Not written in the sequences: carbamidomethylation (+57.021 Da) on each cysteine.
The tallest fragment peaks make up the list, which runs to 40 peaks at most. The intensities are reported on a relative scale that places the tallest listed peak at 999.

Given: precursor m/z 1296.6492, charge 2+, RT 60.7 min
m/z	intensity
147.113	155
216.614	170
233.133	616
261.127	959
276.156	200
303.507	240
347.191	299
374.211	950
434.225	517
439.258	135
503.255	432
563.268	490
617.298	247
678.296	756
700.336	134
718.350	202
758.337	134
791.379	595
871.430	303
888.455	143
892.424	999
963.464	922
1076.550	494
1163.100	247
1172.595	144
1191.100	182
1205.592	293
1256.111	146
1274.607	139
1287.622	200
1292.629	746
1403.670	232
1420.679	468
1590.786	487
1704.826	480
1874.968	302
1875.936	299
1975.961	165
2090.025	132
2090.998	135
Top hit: M[+15.9949]LIENTGLNGTQIDLATLDESAEK
Assignment confidence: 99%
Modifications: oxidation on M1; Chemical formula: C108H182N28O43S; Monoisotopic mass: 2591.2636 Da; Precursor error: +7.8 ppm; Observed mass: 2591.284 Da
Fragment ions: 147.113 (y1+); 233.133 (a2+); 261.127 (b2+); 276.156 (y2+); 347.191 (y3+); 374.211 (b3+); 434.225 (y4+); 439.258 (b4-CH4SO+); 503.255 (b4+); 563.268 (y5+); 617.298 (b5+); 678.296 (y6+); 700.336 (b6-H2O+); 718.350 (b6+); 758.337 (b7-NH3+); 791.379 (y7+); 871.430 (b8-NH3+); 888.455 (b8+); 892.424 (y8+); 963.464 (y9+); 1076.550 (y10+); 1590.786 (y15+); 1704.826 (y16+); 2090.025 (y20+)

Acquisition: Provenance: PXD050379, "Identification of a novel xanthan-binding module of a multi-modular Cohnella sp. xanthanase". Material from Cohnella sp. was analysed. Culture supernatants in LDS buffer, short NuPAGE run, in-gel trypsin digestion; nanoLC C18 110 min gradient on Q Exactive HF-X, positive DDA HCD; MaxQuant LFQ. Recorded for this sample: strain: 56 VKM B-36720; genome: JAZDQE000000000; material: culture supernatant (secretome); extract: in-gel tryptic digest. Protease for the digest: trypsin. Fragmentation used: HCD.